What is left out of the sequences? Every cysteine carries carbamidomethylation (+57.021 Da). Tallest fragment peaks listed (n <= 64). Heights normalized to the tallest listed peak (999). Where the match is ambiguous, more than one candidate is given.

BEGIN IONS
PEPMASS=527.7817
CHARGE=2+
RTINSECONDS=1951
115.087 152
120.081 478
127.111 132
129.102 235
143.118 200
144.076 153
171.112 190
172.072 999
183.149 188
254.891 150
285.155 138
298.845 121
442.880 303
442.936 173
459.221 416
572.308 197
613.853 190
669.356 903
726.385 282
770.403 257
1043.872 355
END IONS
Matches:
1. NGITPLAN[Ammonia-loss]GSK, likely, 70%
2. none of these, unlikely, 30%
Measured neutral mass: 1053.549 Da
Fragment ions: {"y(1)-H2O": 129.102, "internal GI-CO": 143.118, "a(2)": 144.076, "internal GI": 171.112, "b(2)": 172.072, "b(3)": 285.155, "y(5)": 459.221, "y(6)": 572.308, "y(7)": 669.356, "y(8)": 770.403}

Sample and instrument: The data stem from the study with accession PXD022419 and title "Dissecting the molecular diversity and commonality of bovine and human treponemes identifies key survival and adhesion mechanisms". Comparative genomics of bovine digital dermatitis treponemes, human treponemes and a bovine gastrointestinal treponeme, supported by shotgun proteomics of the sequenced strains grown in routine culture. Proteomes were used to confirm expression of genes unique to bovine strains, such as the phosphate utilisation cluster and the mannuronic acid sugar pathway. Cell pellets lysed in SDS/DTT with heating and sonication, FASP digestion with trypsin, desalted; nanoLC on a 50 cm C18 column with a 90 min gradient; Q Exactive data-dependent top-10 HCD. Sample conditions: material: cell pellet. Protein digestion was performed with trypsin. Recorded on Q Exactive.